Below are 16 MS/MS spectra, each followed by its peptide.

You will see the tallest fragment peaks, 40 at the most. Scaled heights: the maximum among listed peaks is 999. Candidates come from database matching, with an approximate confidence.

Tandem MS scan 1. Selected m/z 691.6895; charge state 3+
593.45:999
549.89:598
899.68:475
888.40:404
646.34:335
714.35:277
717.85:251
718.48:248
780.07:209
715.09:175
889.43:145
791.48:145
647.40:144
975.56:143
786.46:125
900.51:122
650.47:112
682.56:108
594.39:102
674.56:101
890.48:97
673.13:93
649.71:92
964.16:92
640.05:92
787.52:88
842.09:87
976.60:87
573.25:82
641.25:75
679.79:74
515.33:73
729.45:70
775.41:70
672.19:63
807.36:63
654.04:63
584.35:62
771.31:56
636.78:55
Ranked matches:
* SGEQLMEISPSQGGVILEAK	99%
Mods: none; Backbone bonds with an ion: 10 of 19; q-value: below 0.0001
Interpreted peaks: 573.25 (y5); 729.45 (y7); 786.46 (y8); 549.89 (y11++); 593.45 (y12++); 714.35 (y14++); 780.07 (y15++); 515.33 (b5); 646.34 (b6); 775.41 (b7); 888.40 (b8); 975.56 (b9); 673.13 (b13++); 807.36 (b16++); 964.16 (b19++); 584.35 (y12-H2O++); 647.40 (b6 M+1); 889.43 (b8 M+1); 976.60 (b9 M+1)

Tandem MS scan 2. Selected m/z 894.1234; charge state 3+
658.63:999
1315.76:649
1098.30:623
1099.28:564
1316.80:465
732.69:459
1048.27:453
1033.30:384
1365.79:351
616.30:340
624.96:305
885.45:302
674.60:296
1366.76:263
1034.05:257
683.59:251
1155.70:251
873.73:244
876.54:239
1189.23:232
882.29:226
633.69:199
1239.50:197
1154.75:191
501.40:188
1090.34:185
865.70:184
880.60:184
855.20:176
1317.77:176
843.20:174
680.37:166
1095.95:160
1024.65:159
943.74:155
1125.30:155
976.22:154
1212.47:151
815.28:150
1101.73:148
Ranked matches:
* NQDHTLVIDTEVPVFDQIDPVTGK	90%
Mods: none; Backbone bonds with an ion: 6 of 23; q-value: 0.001
Interpreted peaks: 501.40 (y5); 616.30 (y6); 1315.76 (y12); 658.63 (y12++); 880.60 (y16++); 1365.79 (b12); 683.59 (b12++); 855.20 (b15++); 1033.30 (b18++); 1239.50 (b22++); 674.60 (b12-H2O++); 1316.80 (y12 M+1); 1366.76 (b12 M+1)

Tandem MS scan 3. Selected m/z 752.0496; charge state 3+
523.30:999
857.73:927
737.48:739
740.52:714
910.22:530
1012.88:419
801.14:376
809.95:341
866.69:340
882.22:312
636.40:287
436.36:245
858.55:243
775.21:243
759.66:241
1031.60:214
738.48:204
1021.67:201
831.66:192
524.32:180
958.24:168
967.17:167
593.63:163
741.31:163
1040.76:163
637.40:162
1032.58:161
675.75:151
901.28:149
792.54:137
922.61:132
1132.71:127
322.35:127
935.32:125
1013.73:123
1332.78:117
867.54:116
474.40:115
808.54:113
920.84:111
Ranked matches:
* VLNFTLDDITAENATLSNFR	99%
Mods: none; Backbone bonds with an ion: 12 of 19; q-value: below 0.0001
Interpreted peaks: 322.35 (y2); 436.36 (y3); 523.30 (y4); 636.40 (y5); 737.48 (y6); 808.54 (y7); 922.61 (y8); 1021.67 (y18++); 474.40 (b4); 1031.60 (b9); 1132.71 (b10); 1332.78 (b12); 759.66 (b14++); 809.95 (b15++); 866.69 (b16++); 910.22 (b17++); 967.17 (b18++); 1040.76 (b19++); 831.66 (y15-H2O++); 882.22 (y16-H2O++); 593.63 (b11-H2O++); 801.14 (b15-H2O++); 857.73 (b16-H2O++); 958.24 (b18-H2O++); 524.32 (y4 M+1); 738.48 (y6 M+1); 1032.58 (b9 M+1)

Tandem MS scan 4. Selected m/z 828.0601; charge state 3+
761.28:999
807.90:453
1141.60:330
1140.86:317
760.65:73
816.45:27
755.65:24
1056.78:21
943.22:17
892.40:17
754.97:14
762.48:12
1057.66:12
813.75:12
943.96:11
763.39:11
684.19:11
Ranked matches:
* TTPANIEEFLKESMENGDSLEK	90%
Mods: none; Backbone bonds with an ion: 2 of 21; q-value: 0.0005
Interpreted peaks: 1056.78 (y18++); 1140.86 (y20++); 760.65 (y20+++)

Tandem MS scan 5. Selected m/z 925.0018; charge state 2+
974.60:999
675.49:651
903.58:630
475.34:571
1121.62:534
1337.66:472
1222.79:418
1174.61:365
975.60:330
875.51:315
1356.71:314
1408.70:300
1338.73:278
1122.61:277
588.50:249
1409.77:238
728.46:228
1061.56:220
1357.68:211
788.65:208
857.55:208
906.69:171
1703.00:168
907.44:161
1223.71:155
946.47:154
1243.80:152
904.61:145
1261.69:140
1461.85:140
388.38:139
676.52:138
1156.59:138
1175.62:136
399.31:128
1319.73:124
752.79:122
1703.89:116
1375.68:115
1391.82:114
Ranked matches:
* IDVLADTFADLSISQLK	99%
Mods: none; Backbone bonds with an ion: 12 of 16; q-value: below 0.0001
Interpreted peaks: 388.38 (y3); 475.34 (y4); 588.50 (y5); 675.49 (y6); 788.65 (y7); 903.58 (y8); 974.60 (y9); 1121.62 (y10); 1222.79 (y11); 1337.66 (y12); 1408.70 (y13); 728.46 (b7); 875.51 (b8); 946.47 (b9); 1061.56 (b10); 1174.61 (b11); 1261.69 (b12); 1461.85 (b14); 1703.00 (b16); 1319.73 (y12-H2O); 1391.82 (y13-NH3); 857.55 (b8-H2O); 1156.59 (b11-H2O); 1243.80 (b12-H2O); 1356.71 (b13-H2O); 676.52 (y6 M+1); 904.61 (y8 M+1); 975.60 (y9 M+1); 1122.61 (y10 M+1); 1175.62 (b11 M+1); 1223.71 (y11 M+1); 1338.73 (y12 M+1); 1357.68 (b13-H2O M+1); 1409.77 (y13 M+1); 1703.89 (b16 M+1)

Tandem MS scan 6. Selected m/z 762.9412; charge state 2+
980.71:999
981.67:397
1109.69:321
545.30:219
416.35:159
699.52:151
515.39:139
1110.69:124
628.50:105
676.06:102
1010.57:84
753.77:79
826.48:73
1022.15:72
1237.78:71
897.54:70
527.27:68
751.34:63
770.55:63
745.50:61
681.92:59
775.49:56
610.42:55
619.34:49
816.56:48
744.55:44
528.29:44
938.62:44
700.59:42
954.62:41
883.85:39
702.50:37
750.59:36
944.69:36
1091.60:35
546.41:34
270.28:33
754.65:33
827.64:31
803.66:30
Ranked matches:
* SSLQEPLAAIVGAIR	99%
Mods: none; Backbone bonds with an ion: 7 of 14; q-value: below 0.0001
Interpreted peaks: 515.39 (y5); 628.50 (y6); 699.52 (y7); 770.55 (y8); 980.71 (y10); 1109.69 (y11); 676.06 (y13++); 545.30 (b5); 826.48 (b8); 897.54 (b9); 1010.57 (b10); 527.27 (b5-H2O); 416.35 (y4 or b4); 546.41 (b5 M+1); 700.59 (y7 M+1); 827.64 (b8 M+1); 981.67 (y10 M+1); 1110.69 (y11 M+1)

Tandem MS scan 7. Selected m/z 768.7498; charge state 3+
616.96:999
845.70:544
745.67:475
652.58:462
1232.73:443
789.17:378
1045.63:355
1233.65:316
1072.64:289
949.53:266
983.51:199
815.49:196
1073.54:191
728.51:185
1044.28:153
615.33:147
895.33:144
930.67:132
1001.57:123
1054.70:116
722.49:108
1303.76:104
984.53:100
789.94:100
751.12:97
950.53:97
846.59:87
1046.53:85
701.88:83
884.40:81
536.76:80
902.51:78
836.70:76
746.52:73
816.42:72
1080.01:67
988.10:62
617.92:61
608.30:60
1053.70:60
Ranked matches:
* DVTEAVLSSVAPSVNLDYILAK	99%
Mods: none; Backbone bonds with an ion: 12 of 21; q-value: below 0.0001
Interpreted peaks: 722.49 (y6); 949.53 (y8); 1232.73 (y11); 616.96 (y11++); 1303.76 (y12); 652.58 (y12++); 701.88 (y13++); 745.67 (y14++); 789.17 (y15++); 845.70 (y16++); 895.33 (y17++); 930.67 (y18++); 1045.63 (y20++); 615.33 (b6); 728.51 (b7); 815.49 (b8); 902.51 (b9); 1001.57 (b10); 1072.64 (b11); 536.76 (b11++); 1044.28 (b20++); 836.70 (y16-H2O++); 884.40 (b9-H2O); 983.51 (b10-H2O); 816.42 (b8 M+1); 950.53 (y8 M+1); 984.53 (b10-H2O M+1); 1073.54 (b11 M+1); 1233.65 (y11 M+1)

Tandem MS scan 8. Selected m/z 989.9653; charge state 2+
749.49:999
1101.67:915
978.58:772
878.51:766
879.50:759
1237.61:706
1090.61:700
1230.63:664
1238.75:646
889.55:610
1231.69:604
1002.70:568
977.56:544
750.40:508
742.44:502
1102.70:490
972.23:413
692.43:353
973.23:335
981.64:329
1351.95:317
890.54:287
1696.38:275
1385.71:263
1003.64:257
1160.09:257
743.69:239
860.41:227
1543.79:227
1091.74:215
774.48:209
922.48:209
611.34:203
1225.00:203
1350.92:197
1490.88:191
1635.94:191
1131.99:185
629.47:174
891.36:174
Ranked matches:
* DPAESEIFLVEGDSAGGSAK	90%
Mods: none; Backbone bonds with an ion: 7 of 19; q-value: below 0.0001
Interpreted peaks: 692.43 (y8); 749.49 (y9); 878.51 (y10); 977.56 (y11); 1090.61 (y12); 1237.61 (y13); 1350.92 (y14); 629.47 (b6); 742.44 (b7); 889.55 (b8); 1002.70 (b9); 1101.67 (b10); 1230.63 (b11); 860.41 (y10-H2O); 611.34 (b6-H2O); 1385.71 (b13-NH3); 1543.79 (b15-NH3); 750.40 (y9 M+1); 890.54 (b8 M+1); 1003.64 (b9 M+1); 1091.74 (y12 M+1); 1102.70 (b10 M+1); 1231.69 (b11 M+1); 1238.75 (y13 M+1)

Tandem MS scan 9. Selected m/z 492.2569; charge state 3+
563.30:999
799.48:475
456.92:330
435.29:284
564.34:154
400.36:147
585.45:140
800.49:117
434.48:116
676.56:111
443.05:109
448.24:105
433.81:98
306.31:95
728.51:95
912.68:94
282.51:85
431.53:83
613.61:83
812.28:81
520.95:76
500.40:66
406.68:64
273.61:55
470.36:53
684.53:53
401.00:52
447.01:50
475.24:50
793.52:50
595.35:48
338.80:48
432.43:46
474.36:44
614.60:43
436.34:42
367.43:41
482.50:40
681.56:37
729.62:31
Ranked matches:
* NEGRVRSLQEMR	90%
Mods: none; Backbone bonds with an ion: 5 of 11; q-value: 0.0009
Interpreted peaks: 306.31 (y2); 435.29 (y3); 563.30 (y4); 282.51 (y4++); 676.56 (y5); 338.80 (y5++); 799.48 (b7); 400.36 (b7++); 912.68 (b8); 456.92 (b8++); 520.95 (b9++); 585.45 (b10++); 434.48 (b11+++); 436.34 (y3 M+1); 564.34 (y4 M+1); 800.49 (b7 M+1)

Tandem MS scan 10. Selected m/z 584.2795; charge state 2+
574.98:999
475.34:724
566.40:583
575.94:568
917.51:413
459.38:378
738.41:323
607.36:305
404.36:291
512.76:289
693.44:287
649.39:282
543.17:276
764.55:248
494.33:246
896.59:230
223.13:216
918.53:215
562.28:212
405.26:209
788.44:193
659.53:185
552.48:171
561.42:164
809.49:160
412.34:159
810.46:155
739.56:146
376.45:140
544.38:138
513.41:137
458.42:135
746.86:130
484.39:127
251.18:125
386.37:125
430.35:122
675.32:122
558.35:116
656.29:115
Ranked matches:
* EAASAMIM(+15.99)TAR	99%
Mods: oxidation on M8; Backbone bonds with an ion: 6 of 10; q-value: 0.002
Interpreted peaks: 494.33 (y4); 607.36 (y5); 738.41 (y6); 809.49 (y7); 896.59 (y8); 484.39 (y9++); 430.35 (b5); 561.42 (b6); 475.34 (y9-H2O++); 412.34 (b5-H2O); 656.29 (b7-H2O); 574.98 (prec-H2O++); 739.56 (y6 M+1)

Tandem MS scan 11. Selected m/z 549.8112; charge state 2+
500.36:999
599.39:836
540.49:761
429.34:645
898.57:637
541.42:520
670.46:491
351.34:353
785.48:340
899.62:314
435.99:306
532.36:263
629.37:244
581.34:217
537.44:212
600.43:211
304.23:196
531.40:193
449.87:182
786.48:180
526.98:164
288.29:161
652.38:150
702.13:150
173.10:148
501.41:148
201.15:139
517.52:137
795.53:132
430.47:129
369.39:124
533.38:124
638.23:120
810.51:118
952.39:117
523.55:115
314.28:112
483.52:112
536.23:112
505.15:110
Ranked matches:
* TVLDAVAPNAK	99%
Mods: none; Backbone bonds with an ion: 5 of 10; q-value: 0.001
Interpreted peaks: 500.36 (y5); 599.39 (y6); 670.46 (y7); 785.48 (y8); 898.57 (y9); 449.87 (y9++); 201.15 (b2); 314.28 (b3); 173.10 (a2); 429.34 (y4 or b4); 540.49 (prec-H2O++); 501.41 (y5 M+1); 600.43 (y6 M+1); 786.48 (y8 M+1); 899.62 (y9 M+1)

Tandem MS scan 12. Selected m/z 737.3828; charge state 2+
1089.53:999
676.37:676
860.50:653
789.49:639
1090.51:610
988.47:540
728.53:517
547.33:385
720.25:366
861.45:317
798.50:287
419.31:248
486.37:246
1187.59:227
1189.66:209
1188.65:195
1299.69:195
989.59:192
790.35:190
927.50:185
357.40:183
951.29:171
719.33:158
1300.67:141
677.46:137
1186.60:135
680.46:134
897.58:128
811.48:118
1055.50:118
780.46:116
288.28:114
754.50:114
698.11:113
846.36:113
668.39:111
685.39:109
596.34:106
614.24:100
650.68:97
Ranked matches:
* GPMVTQALEQMLR	99%
Mods: none; Backbone bonds with an ion: 10 of 12; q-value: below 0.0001
Interpreted peaks: 288.28 (y2); 419.31 (y3); 547.33 (y4); 676.37 (y5); 789.49 (y6); 860.50 (y7); 988.47 (y8); 1089.53 (y9); 1188.65 (y10); 486.37 (b5); 614.24 (b6); 685.39 (b7); 798.50 (b8); 927.50 (b9); 1055.50 (b10); 1186.60 (b11); 1299.69 (b12); 596.34 (b6-H2O); 668.39 (b7-NH3); 780.46 (b8-H2O); 728.53 (prec-H2O++); 677.46 (y5 M+1); 790.35 (y6 M+1); 861.45 (y7 M+1); 989.59 (y8 M+1); 1090.51 (y9 M+1); 1300.67 (b12 M+1)

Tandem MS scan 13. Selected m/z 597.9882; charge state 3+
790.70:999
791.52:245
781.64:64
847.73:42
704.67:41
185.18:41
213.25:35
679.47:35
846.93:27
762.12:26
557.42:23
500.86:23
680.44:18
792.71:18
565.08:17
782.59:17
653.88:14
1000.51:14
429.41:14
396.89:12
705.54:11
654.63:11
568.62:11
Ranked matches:
* VIGDTGDKVDIGNIFTK	90%
Mods: none; Backbone bonds with an ion: 6 of 16; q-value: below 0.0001
Interpreted peaks: 679.47 (y6); 704.67 (y13++); 762.12 (y14++); 790.70 (y15++); 846.93 (y16++); 213.25 (b2); 1000.51 (b10); 500.86 (b10++); 557.42 (b11++); 781.64 (y15-H2O++); 185.18 (a2); 680.44 (y6 M+1)

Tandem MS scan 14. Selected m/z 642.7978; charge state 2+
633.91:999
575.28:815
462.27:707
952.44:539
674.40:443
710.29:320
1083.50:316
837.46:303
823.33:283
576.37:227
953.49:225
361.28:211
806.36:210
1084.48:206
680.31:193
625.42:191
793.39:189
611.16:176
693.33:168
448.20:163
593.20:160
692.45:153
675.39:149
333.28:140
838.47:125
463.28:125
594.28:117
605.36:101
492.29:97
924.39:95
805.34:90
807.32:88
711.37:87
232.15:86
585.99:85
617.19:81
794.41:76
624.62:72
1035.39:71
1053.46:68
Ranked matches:
* NSMDYVLTEGR	99%
Mods: none; Backbone bonds with an ion: 9 of 10; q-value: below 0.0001
Interpreted peaks: 232.15 (y2); 361.28 (y3); 462.27 (y4); 575.28 (y5); 674.40 (y6); 837.46 (y7); 952.44 (y8); 1083.50 (y9); 585.99 (y10++); 448.20 (b4); 611.16 (b5); 710.29 (b6); 823.33 (b7); 924.39 (b8); 1053.46 (b9); 593.20 (b5-H2O); 693.33 (b6-NH3); 805.34 (b7-H2O); 806.36 (b7-NH3); 1035.39 (b9-H2O); 633.91 (prec-H2O++); 463.28 (y4 M+1); 576.37 (y5 M+1); 675.39 (y6 M+1); 711.37 (b6 M+1); 807.32 (b7-NH3 M+1); 838.47 (y7 M+1); 953.49 (y8 M+1); 1084.48 (y9 M+1)

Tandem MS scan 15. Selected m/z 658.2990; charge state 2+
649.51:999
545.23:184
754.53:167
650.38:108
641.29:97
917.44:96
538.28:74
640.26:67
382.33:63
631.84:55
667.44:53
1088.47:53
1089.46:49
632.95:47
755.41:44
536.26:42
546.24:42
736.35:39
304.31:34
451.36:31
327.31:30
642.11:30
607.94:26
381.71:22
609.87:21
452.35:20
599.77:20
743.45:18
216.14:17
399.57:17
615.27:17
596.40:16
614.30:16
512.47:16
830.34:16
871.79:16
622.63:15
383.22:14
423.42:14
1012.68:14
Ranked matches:
* QVGNYSESFER	99%
Mods: none; Backbone bonds with an ion: 7 of 10; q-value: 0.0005
Interpreted peaks: 304.31 (y2); 451.36 (y3); 538.28 (y4); 667.44 (y5); 754.53 (y6); 917.44 (y7); 1088.47 (y9); 736.35 (y6-H2O); 382.33 (b4-NH3); 545.23 (b5-NH3 or y9++); 383.22 (b4-NH3 M+1); 755.41 (y6 M+1)

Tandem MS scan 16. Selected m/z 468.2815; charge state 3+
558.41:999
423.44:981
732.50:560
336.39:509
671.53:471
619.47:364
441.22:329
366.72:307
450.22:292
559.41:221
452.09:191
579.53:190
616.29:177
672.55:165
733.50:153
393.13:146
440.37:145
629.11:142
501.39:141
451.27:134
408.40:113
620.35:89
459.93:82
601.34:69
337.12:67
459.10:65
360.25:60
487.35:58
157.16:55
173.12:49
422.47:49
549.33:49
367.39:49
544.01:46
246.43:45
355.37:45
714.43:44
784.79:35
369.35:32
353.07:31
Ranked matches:
* TAFDALIIGAIAVK	90%
Mods: none; Backbone bonds with an ion: 9 of 13; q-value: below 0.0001
Interpreted peaks: 501.39 (y5); 558.41 (y6); 671.53 (y7); 336.39 (y7++); 393.13 (y8++); 616.29 (y12++); 173.12 (b2); 619.47 (b6); 732.50 (b7); 366.72 (b7++); 423.44 (b8++); 452.09 (b9++); 487.35 (b10++); 544.01 (b11++); 579.53 (b12++); 629.11 (b13++); 601.34 (b6-H2O); 714.43 (b7-H2O); 559.41 (y6 M+1); 620.35 (b6 M+1); 672.55 (y7 M+1); 733.50 (b7 M+1)

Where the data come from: The study's record names Bathymodiolus thermophilus and Bathymodiolus azoricus. Recorded for this sample: material: gill tissue. Digestion of the proteins employed trypsin. Fragment m/z values are accurate only to about 0.5.